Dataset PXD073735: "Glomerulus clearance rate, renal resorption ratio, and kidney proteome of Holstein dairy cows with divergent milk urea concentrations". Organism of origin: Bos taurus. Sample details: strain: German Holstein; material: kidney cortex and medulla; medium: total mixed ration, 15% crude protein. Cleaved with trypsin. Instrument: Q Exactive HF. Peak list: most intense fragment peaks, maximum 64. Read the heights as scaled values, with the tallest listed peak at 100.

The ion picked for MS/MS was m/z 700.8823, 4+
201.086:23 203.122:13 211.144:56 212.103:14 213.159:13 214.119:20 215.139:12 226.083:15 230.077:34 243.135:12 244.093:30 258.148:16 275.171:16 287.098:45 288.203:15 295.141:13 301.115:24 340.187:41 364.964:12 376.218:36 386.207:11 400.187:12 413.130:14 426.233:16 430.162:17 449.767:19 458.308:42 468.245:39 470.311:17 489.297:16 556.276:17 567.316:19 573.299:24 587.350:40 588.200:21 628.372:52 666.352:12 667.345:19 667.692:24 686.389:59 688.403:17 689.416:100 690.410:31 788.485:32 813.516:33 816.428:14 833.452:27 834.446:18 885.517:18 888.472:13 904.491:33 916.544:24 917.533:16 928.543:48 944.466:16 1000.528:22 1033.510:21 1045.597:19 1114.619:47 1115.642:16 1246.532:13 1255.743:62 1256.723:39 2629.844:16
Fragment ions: 275.171 = y_2 +QK | 376.218 = y_3 +T | 489.297 = y_4 +L | 689.416 = y_6 +SL | 788.485 = y_7 +V | 916.544 = y_8 +Q | 1045.597 = y_9 +E | 1255.743 = y_11 +PL | 628.372 = y_11++ | 1114.619 = y_20++ | 212.103 = b_2 +NP | 426.233 = b_4 +TL | 573.299 = b_5 +F | 686.389 = b_6 +I | 833.452 = b_7 +F | 904.491 = b_8 +A | 258.148 = y_2-NH3 | 449.767 = y_8-H2O++ | 295.141 = b_3-H2O | 556.276 = b_5-NH3 | 816.428 = b_7-NH3 | 301.115 = int NDA | 340.187 = int PLE | 468.245 = int PLEQ | 567.316 = int PLEQV
Proposed sequence: NPTLFIFAENDAVIPLEQVSLLTQK (very strong, 99%)
Formula: C129H206N30O39
Precursor mass error: -2.1 ppm
Share of listed intensity explained: 47%
Backbone bonds with an ion: 14 of 24
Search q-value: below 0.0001
From protein: Carboxymethylenebutenolidase homolog (CMBL, A0AAA9S4I6)
Residues: 190-214
Residues the ladder does not order: N1-P2, T3-L4, E9-I14, P15-L16, S20-L21, Q24-K25